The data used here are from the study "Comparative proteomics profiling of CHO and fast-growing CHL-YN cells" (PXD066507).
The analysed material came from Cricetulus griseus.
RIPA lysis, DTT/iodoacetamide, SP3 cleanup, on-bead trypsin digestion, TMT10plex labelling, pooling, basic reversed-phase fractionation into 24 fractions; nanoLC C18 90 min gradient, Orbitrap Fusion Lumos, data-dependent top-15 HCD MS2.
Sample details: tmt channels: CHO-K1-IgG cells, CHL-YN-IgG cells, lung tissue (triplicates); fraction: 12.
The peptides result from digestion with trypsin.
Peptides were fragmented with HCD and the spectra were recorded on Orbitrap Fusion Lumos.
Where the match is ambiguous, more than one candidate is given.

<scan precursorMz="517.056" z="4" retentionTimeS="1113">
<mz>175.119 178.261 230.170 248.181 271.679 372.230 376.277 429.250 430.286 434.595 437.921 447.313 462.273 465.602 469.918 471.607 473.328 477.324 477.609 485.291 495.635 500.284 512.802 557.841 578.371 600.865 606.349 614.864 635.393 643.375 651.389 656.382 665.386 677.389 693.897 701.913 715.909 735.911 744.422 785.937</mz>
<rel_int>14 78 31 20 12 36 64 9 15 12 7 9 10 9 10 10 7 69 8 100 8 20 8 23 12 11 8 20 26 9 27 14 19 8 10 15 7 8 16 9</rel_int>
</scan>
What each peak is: 477.324 y2, 376.277 y1, 372.230 b5^3, 230.170 intact tag, 635.393 y4, 557.841 b5^2, 614.864 b7^2, 665.386 b8^2, 744.422 b10^2, 656.382 b8-H2O^2, 578.371 y3, 785.937 b11-H2O^2, 606.349 b7-NH3^2, 477.609 b9^3, 735.911 b10-NH3^2, 512.802 p-NH3^4, 715.909 b9^2
Top candidate: [TMT6plex]-RK[TMT6plex]QQDGGTTGTTK[TMT6plex], probability 99%
Modifications: a TMT 6/10/11-plex tag on the N-terminus, a TMT 6/10/11-plex tag on K2 and a TMT 6/10/11-plex tag on K13 | Calculated monoisotopic mass: 2064.1896 Da | Explained intensity: 47% | Cleavages seen: 7 of 12 | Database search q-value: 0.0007 | Residues whose order the peaks leave open: R1-D5